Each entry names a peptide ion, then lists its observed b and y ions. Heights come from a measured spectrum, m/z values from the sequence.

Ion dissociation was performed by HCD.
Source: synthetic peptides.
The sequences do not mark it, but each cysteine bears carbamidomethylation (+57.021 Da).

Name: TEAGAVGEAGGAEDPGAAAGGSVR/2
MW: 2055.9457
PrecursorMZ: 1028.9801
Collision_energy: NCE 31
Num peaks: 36
175.119 4 y1
231.098 7 b2
274.187 1 y2
302.135 4 b3
359.156 4 b4
361.219 1 y3
418.241 2 y4
430.193 12 b5
475.262 9 y5
529.262 5 b6
546.299 9 y6
586.283 2 b7
617.337 9 y7
671.821 1 y16 2+
688.374 2 y8
715.326 3 b8
745.395 2 y9
764.853 1 y18 2+
814.387 1 y19 2+
842.448 100 y10
878.416 1 y21 2+
900.406 1 b11
957.475 9 y11
971.443 1 b12
1086.517 7 y12
1100.485 1 b13
1157.555 4 y13
1214.576 7 y14
1271.597 20 y15
1342.635 16 y16
1471.677 4 y17
1511.661 1 b18
1528.699 21 y18
1627.767 4 y19
1698.804 1 y20
1755.826 1 y21

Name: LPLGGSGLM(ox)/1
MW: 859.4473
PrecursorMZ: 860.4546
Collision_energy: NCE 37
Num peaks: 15
166.053 100 y1
211.144 100 b2
279.137 41 y2
324.228 11 b3
336.159 17 y3
381.250 24 b4
423.191 13 y4
438.271 10 b5
480.212 6 y5
525.303 8 b6
537.234 13 y6
582.325 36 b7
650.318 4 y7
695.409 5 b8
747.371 19 y8

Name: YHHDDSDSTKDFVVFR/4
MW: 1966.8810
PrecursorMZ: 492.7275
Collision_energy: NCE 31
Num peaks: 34
175.119 21 y1
211.132 2 y3 2+
219.598 2 b3 2+
260.666 2 y4 2+
277.111 6 b4 2+
301.130 26 b2
322.187 49 y2
334.625 37 b5 2+
378.141 11 b6 2+
421.256 100 y3
434.506 6 b11 3+
435.654 19 b7 2+
438.188 9 b3
455.761 10 y7 2+
479.170 3 b8 2+
506.285 2 y8 2+
520.324 35 y4
549.801 16 y9 2+
553.215 2 b4
556.594 3 y14 3+
602.280 8 y15 3+
607.314 12 y10 2+
650.830 13 y11 2+
651.255 15 b11 2+
667.393 29 y5
668.242 7 b5
708.344 2 y12 2+
724.789 15 b12 2+
755.274 2 b6
774.323 5 b13 2+
782.420 42 y6
870.301 9 b7
910.515 9 y7
1058.381 2 b9

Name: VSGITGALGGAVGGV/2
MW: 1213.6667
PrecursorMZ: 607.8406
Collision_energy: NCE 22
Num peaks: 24
118.086 50 y1
175.108 50 y2
187.108 8 b2
232.129 100 y3
244.129 6 b3
331.198 42 y4
357.213 15 b4
402.235 8 y5
458.261 7 b5
459.256 16 y6
515.282 4 b6
516.278 66 y7
586.320 36 b7
629.362 55 y8
699.404 46 b8
700.399 20 y9
756.425 10 b9
757.420 21 y10
813.446 9 b10
858.468 30 y11
884.484 61 b11
983.552 74 b12
1040.573 27 b13
1097.595 25 b14

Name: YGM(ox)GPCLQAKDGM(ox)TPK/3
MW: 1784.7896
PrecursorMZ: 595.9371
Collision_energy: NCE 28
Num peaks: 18
147.113 5 y1
221.092 14 b2
244.166 7 y2
368.127 18 b3
396.700 3 y7 2+
425.149 4 b4
432.218 5 y8 2+
496.247 4 y9 2+
549.270 4 y5
552.790 4 y10 2+
632.805 5 y11 2+
664.297 12 y6
681.331 34 y12 2+
709.842 100 y13 2+
783.360 20 y14 2+
792.392 5 y7
811.870 52 y15 2+
863.429 8 y8